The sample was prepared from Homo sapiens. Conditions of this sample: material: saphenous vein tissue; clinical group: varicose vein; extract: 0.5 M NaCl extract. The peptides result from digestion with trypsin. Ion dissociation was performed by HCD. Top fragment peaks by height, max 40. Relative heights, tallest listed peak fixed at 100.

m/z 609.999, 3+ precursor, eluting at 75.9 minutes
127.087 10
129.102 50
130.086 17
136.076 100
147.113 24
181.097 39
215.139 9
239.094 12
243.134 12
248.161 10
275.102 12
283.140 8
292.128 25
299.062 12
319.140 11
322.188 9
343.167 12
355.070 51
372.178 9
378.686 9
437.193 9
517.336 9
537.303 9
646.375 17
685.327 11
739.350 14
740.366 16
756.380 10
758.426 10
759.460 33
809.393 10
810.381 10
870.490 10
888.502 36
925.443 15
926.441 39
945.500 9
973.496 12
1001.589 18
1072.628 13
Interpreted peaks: y1-H2O 129.102, y7 888.502, y6 759.460, y1 147.113, y8 1001.589, y5 646.375, y1-NH3 130.086, y9 1072.628, b5++ 343.167, b5 685.327, b7-H2O 809.393, y7-H2O 870.490, b7-NH3 810.381, y4 517.336, int. ELE 372.178, b6++ 378.686, b2-NH3 283.140
Candidate peptides:
- [Carbamyl]-QKQQEAALELEELKK (99%)
Modified residues: carbamylation on the N-terminus | Theoretical neutral mass: 1826.9738 Da | Bonds covered: 8 of 14 | Neutral mass: 1826.975 Da